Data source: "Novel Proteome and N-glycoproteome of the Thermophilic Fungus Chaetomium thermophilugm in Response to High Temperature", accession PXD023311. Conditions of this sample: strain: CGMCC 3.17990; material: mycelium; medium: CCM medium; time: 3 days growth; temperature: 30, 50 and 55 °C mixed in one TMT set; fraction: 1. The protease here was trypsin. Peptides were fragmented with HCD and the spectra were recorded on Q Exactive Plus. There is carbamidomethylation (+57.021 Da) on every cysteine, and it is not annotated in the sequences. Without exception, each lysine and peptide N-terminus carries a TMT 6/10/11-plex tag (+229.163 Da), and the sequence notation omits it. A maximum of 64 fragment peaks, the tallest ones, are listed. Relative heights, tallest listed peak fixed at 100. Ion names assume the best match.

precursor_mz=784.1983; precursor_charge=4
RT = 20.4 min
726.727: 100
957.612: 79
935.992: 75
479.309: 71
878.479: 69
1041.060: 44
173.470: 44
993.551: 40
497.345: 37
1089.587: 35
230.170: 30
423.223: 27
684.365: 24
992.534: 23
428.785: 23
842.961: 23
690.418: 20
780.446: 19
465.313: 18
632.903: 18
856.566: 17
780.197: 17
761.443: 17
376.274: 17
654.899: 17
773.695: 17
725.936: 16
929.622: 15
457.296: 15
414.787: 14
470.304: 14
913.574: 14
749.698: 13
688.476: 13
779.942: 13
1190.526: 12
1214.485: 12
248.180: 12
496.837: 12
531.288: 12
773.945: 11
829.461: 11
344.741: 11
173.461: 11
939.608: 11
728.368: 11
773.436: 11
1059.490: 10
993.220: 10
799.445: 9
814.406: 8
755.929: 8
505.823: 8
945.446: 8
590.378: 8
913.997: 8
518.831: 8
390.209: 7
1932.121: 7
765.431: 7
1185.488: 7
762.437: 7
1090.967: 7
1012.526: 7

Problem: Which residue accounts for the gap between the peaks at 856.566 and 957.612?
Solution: Gap 101.046: threonine (T), residue mass 101.048.

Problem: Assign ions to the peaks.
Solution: 376.27 y1, 497.35 y4^2, 590.38 y6^2, 654.90 y7^2, 755.93 y9^2, 799.45 y10^2, 842.96 y11^2, 878.48 y12^2, 688.48 b2, 344.74 b2^2, 856.57 b4, 428.79 b4^2, 957.61 b5, 479.31 b5^2, 632.90 b8^2, 939.61 b5-H2O, 470.30 b5-H2O^2, 518.83 b6-H2O^2, 929.62 a5, 779.94 p-NH3^4, 230.17 intact tag, 780.20 p-NH3^4 13C, 780.45 p-NH3^4 13C2

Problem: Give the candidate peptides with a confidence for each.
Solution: {"KTPATPPINASSSDEADFIKK": 0.99}

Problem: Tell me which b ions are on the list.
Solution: b2, b4, b5 and b8.

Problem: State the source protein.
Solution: ATP synthase subunit K, mitochondrial (CTHT_0036790, G0S7L8, Chaetomium thermophilum), residues 38 to 58.

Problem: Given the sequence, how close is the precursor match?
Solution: The m/z should be 784.2033 in theory, so the error is -6.4 ppm.